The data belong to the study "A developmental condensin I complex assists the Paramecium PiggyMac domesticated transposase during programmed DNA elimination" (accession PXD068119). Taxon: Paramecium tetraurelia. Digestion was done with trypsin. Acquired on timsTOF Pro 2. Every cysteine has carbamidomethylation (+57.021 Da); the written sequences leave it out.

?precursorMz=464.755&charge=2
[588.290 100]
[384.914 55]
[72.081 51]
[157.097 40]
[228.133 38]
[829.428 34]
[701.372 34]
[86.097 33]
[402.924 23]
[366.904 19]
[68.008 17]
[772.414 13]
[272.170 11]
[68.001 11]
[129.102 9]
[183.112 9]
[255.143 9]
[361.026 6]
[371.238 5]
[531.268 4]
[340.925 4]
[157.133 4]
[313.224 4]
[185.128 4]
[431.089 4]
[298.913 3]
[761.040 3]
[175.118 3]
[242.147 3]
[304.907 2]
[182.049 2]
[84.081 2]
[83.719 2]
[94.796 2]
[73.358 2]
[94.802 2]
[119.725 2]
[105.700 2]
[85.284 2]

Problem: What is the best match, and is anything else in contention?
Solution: {"VGALGCVPR": "very strong, 99%"}

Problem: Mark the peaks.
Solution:
mz,ion
72.081,imm V
86.097,imm L/I
129.102,a2+
157.097,b2+
157.133,internal AL-CO
175.118,y1+
185.128,internal AL
228.133,b3+
242.147,internal GAL
255.143,y2-NH3+
272.170,y2+
371.238,y3+
531.268,y4+
588.290,y5+
701.372,y6+
772.414,y7+
829.428,y8+

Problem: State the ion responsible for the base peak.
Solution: Identity of m/z 588.290: y5+ - the last 5 residues (GCVPR), charge 1+.

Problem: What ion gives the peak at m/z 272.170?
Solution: Peak at m/z 272.170, assigned y2+: the last 2 residues (PR), charge 1+.

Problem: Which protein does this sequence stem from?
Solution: 51A surface protein (Q94710), residues 858 to 866.